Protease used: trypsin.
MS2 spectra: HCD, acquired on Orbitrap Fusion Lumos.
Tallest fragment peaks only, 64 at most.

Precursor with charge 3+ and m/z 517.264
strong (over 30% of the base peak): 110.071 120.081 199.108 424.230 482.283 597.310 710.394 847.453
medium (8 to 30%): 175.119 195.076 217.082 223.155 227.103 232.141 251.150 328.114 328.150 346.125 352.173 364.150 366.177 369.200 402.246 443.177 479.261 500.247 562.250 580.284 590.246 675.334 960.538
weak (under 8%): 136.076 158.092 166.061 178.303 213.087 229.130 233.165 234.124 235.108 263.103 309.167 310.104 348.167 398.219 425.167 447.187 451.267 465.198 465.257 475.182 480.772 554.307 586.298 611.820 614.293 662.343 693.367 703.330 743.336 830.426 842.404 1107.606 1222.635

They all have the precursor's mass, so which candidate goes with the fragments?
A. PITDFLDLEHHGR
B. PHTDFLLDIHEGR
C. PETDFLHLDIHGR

C; PETDFLHLDIHGR. How many b and y ions does each candidate match? 3 for A, 2 for B and 20 for C.

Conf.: 0.99
Fragment assignments: y1 = 175.119; y2 = 232.141; y3 = 369.200; y4 = 482.283; y5 = 597.310; y6 = 710.394; y7 = 847.453; y7++ = 424.230; y8 = 960.538; y8++ = 480.772; y9 = 1107.606; y9++ = 554.307; y10 = 1222.635; y10++ = 611.820; y11++ = 662.343; b2 = 227.103; b3 = 328.150; b4 = 443.177; b5 = 590.246; b6 = 703.330; y1-NH3 = 158.092; y3-NH3 = 352.173; y4-NH3 = 465.257; y5-NH3 = 580.284; y6-NH3 = 693.367; y7-NH3 = 830.426; b4-H2O = 425.167; a2 = 199.108; a5 = 562.250; a6 = 675.334; int(TD) = 217.082; int(LH-CO) = 223.155; int(DF-CO) = 235.108; int(LH) = 251.150; int(DF) = 263.103; int(ETD-H2O) = 328.114; int(ETD) = 346.125; int(TDF) = 364.150; int(HLD) = 366.177; int(FLH) = 398.219; int(LHLD) = 479.261; imm. H = 110.071; imm. F = 120.081